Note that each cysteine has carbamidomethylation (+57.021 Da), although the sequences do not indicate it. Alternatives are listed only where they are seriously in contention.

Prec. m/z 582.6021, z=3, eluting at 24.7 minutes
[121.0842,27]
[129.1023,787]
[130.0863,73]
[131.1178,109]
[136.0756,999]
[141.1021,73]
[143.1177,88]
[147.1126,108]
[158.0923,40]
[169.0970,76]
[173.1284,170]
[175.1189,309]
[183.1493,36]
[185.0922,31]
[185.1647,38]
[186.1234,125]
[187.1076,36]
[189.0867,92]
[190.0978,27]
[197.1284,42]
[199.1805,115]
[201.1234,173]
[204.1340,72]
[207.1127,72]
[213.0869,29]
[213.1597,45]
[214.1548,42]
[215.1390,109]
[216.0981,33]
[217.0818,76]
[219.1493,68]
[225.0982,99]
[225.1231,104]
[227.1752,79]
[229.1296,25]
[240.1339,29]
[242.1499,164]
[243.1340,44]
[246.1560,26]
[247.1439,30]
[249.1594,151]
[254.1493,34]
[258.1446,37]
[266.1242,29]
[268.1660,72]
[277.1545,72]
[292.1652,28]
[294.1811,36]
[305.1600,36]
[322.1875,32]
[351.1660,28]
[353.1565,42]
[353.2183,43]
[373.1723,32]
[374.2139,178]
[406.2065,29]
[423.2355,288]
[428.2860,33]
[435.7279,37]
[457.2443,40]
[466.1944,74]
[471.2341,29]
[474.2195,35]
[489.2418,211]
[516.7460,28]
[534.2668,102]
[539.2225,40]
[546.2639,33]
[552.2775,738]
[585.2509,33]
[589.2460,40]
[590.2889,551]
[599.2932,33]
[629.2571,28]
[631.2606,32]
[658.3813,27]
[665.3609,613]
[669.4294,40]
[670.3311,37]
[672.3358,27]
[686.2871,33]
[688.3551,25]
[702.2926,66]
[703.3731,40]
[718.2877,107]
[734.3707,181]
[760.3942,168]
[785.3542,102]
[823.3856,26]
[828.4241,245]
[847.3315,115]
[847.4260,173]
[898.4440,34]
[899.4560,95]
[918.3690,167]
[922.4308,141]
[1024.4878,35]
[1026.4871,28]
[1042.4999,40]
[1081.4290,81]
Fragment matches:
y1 175.1189
y2 322.1875
y3 423.2355
y4 552.2775
y5 665.3609
y6 828.4241
y7 899.4560
b2 217.0818
b4 474.2195
b5 589.2460
b6 718.2877
b7 847.3315
b8 918.3690
b9 1081.4290
y1-NH3 158.0923
y2-NH3 305.1600
y3-NH3 406.2065
y4-H2O 534.2668
a2 189.0867
int. KED 373.1723
imm(Y) 136.0756
What it could be:
1. SEKEDEEAYIETFR: almost certain
Mods: none
Formula: C75H112N18O30
Theoretical neutral mass: 1744.7792 Da
Bonds covered: 11 of 13
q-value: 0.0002
Protein's organism: Roseburia intestinalis
Precursor neutral mass: 1744.784 Da
Order not shown by the fragments: S1-E2, K3-E4

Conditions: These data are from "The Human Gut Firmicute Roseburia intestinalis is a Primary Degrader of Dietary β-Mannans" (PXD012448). This sample is of Roseburia intestinalis L1-82 origin. The sample: strain: L1-82; genome: PRJNA30005; medium: YCFA with 0.5% acetylated galactoglucomannan; time: mid-exponential phase. Peptides were generated by digestion with trypsin. Mass spectrometer Q Exactive, fragmentation HCD.